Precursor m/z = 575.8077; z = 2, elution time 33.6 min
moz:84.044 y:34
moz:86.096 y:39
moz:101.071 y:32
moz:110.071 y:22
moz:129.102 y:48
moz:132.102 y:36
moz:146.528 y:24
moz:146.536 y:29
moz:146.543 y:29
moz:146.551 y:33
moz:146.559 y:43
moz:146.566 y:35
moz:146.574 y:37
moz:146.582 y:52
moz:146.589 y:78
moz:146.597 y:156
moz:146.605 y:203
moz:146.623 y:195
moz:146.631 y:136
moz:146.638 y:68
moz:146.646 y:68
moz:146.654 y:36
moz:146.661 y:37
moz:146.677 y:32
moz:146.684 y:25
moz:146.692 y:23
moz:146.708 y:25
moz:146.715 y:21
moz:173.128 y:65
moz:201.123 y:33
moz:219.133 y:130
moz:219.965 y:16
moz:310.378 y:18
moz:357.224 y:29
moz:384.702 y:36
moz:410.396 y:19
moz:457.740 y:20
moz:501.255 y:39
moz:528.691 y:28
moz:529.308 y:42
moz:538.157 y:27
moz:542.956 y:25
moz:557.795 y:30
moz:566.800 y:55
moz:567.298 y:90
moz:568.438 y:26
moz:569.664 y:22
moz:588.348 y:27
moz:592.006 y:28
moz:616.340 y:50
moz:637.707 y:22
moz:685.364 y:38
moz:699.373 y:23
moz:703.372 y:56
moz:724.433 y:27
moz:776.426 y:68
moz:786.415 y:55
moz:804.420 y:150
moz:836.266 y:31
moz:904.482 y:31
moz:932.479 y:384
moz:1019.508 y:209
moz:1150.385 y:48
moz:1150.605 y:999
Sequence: SLRATSSTQSL (confidence 99%)
PTMs: none
Elemental formula: C46H83N15O19
Calculated monoisotopic mass: 1149.5990 Da
Precursor error: +1.6 ppm
Matched intensity: 59%
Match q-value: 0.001
From protein: Nuclear mitotic apparatus protein 1 (NUMA1, Q14980)
Fragment matches:
132.102,y1
219.133,y2
201.123,b2
357.224,b3
529.308,b5
616.340,b6
703.372,b7
804.420,b8
932.479,b9
1019.508,b10
685.364,b7-H2O
786.415,b8-H2O
457.740,b9-H2O^2
501.255,b10-H2O^2
173.128,a2
588.348,a6
776.426,a8
904.482,a9
566.800,prec-H2O^2
567.298,prec-NH3^2
1150.605,prec
84.044,imm Q-NH3
86.096,imm L/I
101.071,imm Q

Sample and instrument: In terms of species, the sample is from Homo sapiens. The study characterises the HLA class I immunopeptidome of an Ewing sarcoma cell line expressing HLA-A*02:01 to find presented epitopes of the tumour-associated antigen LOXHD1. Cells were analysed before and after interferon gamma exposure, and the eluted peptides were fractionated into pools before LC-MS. Experimental condition: run type: fraction series; strain: SK-N-MC expressing HLA-A*02:01; material: cells; health: Ewing sarcoma; treatment: untreated; extract: HLA class I peptides (bb7.2 immunoprecipitation); fraction: 2. Note that the peptides were measured with no protease digestion. Instrument | Orbitrap Fusion.